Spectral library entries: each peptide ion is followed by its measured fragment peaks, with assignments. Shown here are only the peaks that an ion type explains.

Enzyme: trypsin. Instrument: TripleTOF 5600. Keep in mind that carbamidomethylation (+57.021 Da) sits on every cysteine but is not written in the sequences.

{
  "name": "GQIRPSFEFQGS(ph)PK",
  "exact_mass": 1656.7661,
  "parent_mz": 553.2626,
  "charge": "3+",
  "mzs": [120.082,370.205,915.456,645.332,244.166,743.310,736.860,786.427,186.089,455.268,578.236,687.858,226.156,579.214,535.298,639.359,313.192,768.413,1105.510,1019.441,1045.518,1106.468,1203.525],
  "intensities": [100,86,79,60,48,46,44,43,43,39,36,35,32,25,24,21,19,15,9,7,7,7,7],
  "annotation": ["imm F","y4-H3PO4","b8","y6-H3PO4","y2","y6","y12++","b7","b2","b4","y5-H2O","y12-H3PO4++","y2-H2O","y5-NH3","b5-NH3","b6","y3-H3PO4","b7-H2O","y10-H3PO4","y8","b9-NH3","y9","y10"]
}
Confidence: 99%